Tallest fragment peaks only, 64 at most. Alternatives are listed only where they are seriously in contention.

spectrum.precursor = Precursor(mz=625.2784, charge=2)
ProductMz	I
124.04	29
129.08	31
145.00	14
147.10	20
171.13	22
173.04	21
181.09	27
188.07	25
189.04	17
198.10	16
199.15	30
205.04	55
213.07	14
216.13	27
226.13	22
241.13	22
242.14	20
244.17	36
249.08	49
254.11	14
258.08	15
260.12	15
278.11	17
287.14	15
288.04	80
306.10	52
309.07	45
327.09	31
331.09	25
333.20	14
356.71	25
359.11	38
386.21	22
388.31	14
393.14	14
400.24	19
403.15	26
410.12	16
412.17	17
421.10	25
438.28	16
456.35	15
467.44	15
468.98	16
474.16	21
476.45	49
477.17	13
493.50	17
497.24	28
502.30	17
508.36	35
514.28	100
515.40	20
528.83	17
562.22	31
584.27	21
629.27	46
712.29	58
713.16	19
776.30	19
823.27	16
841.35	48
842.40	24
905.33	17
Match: ESQEM[Oxidation]DNRPK [almost certain]
Chemical formula: C48H80N16O21S
Monoisotopic mass: 1248.5405 Da
Precursor mass error: +1.4 ppm
Intensity explained: 26%
Cleavages seen: 7 of 9
Source protein: Adaptin ear-binding coat-associated protein 1 (Necap1, Q9CR95)
Position in protein: 139-148
Protein's organism: Mus musculus
Precursor neutral mass: 1248.542 Da
Labelled peaks: 129.08 y1-H2O, 147.10 y1, 199.15 b2-H2O, 226.13 y2-H2O, 244.17 y2, 327.09 b3-H2O, 400.24 y3, 474.16 b4, 497.24 y4-NH3, 514.28 y4, 515.40 y4 13C, 629.27 y5, 776.30 y6, 905.33 y7

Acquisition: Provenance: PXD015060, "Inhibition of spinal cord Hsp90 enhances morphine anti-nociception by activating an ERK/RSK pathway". Sampled organism(s): Mus musculus. Experimental condition: material: spinal cord lysate; extract: SDS-PAGE gel slice, in-gel trypsin digest. Which instrument? Orbitrap Fusion Lumos. Low-resolution MS/MS; allow 0.5 m/z on fragment masses.